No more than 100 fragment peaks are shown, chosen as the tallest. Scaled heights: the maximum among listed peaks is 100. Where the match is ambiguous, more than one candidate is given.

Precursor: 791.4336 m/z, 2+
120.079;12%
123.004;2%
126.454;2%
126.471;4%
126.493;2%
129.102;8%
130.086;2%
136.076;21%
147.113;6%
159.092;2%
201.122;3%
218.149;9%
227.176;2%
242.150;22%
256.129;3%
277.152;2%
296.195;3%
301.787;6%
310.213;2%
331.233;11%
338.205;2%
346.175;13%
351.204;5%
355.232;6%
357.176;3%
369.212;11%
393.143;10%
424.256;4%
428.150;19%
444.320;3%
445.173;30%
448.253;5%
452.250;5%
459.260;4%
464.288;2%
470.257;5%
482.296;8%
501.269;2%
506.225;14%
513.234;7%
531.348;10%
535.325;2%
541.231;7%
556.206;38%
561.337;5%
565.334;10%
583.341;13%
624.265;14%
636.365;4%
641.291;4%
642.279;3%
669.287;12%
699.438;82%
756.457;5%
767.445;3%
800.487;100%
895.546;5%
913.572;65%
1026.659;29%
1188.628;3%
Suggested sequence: YC(triox)LQLLTPASILAK, 0.85; anything else, 0.15
PTMs: trioxidation on C2 | Formula: C71H120N16O22S | Precursor error: +2.7 ppm | Bond coverage: 10 of 13 | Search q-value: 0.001
Assignments:
* 129.102 = y1-H2O
* 130.086 = y1-NH3
* 136.076 = immonium Y
* 147.113 = y1
* 201.122 = y2-NH3
* 218.149 = y2
* 227.176 = internal-LL
* 242.150 = internal-LQ
* 256.129 = internal-PAS
* 331.233 = y3
* 355.232 = internal-LQL
* 357.176 = internal-TPAS
* 369.212 = internal-PASI
* 393.143 = internal-C(triox)LQ
* 428.150 = b3
* 444.320 = y4
* 482.296 = internal-PASIL
* 506.225 = internal-C(triox)LQL
* 531.348 = y5
* 556.206 = b4
* 641.291 = a5
* 669.287 = b5
* 699.438 = y7
* 800.487 = y8
* 913.572 = y9
* 1026.659 = y10

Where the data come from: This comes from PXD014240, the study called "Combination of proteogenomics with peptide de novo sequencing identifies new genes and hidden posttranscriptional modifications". Organism of origin: Sordaria macrospora. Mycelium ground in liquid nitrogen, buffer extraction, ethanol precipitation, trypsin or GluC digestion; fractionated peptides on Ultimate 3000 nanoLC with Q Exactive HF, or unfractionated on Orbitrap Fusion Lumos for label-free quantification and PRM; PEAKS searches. The sample: strain: R19027 (wild type); genotype: wild type; genome: PRJNA391581; material: mycelium; time: 7 days; medium: BMM liquid medium; method: trypsin digestion, pH 8. Proteins were subjected to digestion with trypsin.